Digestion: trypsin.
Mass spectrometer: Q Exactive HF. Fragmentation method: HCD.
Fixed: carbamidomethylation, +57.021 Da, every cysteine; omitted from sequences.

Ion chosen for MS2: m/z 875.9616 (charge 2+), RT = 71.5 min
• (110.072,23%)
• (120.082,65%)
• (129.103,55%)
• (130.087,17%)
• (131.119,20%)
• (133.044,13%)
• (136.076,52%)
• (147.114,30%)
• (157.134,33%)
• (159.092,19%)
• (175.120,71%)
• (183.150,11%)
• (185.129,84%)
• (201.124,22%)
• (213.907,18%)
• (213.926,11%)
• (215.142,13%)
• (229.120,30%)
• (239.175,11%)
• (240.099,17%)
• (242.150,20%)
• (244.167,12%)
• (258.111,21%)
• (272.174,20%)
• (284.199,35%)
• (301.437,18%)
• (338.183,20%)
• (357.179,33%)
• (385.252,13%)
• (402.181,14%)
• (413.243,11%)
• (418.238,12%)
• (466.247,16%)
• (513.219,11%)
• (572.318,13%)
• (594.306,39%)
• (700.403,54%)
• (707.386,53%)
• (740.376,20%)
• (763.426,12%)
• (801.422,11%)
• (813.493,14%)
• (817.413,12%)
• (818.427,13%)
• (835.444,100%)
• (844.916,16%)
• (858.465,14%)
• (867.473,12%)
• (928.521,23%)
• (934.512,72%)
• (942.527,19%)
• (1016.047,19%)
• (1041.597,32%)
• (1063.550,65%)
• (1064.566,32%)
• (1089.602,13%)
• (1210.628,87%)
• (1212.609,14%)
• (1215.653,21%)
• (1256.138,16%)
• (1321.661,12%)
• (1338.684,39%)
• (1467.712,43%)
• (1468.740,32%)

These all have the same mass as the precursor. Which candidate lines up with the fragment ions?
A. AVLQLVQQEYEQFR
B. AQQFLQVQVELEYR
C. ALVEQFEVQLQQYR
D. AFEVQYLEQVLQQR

Best fit: C

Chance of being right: 99%
Labelled peaks: 120.082 is F immonium, 136.076 is Y immonium, 157.134 is a2, 175.120 is y1, 185.129 is b2, 201.124 is internal VE-CO, 229.120 is internal VE, 240.099 is internal EQ-H2O, 242.150 is internal QL, 258.111 is internal EQ, 284.199 is b3, 338.183 is y2, 357.179 is internal VEQ, 413.243 is b4, 466.247 is y3, 594.306 is y4, 707.386 is y5, 817.413 is b7, 818.427 is y6-NH3, 835.444 is y6, 934.512 is y7, 1063.550 is y8, 1210.628 is y9, 1321.661 is y10-NH3, 1338.684 is y10, 1467.712 is y11